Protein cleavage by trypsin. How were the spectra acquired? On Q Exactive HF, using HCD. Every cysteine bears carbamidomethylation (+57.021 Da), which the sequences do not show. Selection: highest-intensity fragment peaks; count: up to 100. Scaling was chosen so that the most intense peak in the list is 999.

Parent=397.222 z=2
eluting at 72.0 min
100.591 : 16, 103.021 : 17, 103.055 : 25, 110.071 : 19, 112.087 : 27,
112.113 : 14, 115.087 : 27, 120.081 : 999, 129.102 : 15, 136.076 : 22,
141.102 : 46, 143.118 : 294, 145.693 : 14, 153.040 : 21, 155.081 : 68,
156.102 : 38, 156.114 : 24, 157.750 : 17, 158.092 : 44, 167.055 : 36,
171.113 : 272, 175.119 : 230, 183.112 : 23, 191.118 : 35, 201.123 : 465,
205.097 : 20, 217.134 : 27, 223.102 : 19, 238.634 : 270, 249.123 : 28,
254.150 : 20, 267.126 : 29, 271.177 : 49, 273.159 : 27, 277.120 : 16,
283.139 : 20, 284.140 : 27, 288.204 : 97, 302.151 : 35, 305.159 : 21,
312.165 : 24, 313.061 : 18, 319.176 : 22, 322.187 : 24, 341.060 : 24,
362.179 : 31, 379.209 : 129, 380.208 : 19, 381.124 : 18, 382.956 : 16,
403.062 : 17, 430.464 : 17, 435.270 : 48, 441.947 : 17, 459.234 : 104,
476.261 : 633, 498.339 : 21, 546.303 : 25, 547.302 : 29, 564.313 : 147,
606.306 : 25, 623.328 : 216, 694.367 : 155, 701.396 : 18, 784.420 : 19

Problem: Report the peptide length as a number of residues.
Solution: 7 amino acid residues.

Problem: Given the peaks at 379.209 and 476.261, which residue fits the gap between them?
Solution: The difference is 97.052, which corresponds to proline (P), residue mass 97.053.

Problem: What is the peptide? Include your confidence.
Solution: VAFPGFR
Confidence: secure
Lower-ranked matches: nothing close

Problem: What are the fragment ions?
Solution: y1 = 175.119, y2 = 322.187, y3 = 379.209, y4 = 476.261, y4++ = 238.634, y5 = 623.328, y5++ = 312.165, y6 = 694.367, b2 = 171.113, y1-NH3 = 158.092, y2-NH3 = 305.159, y3-NH3 = 362.179, y4-NH3 = 459.234, y5-NH3 = 606.306, a2 = 143.118, int PG = 155.081, int GF = 205.097, int FPG = 302.151, imm R-NH3 = 112.087, imm F = 120.081

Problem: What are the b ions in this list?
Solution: b2.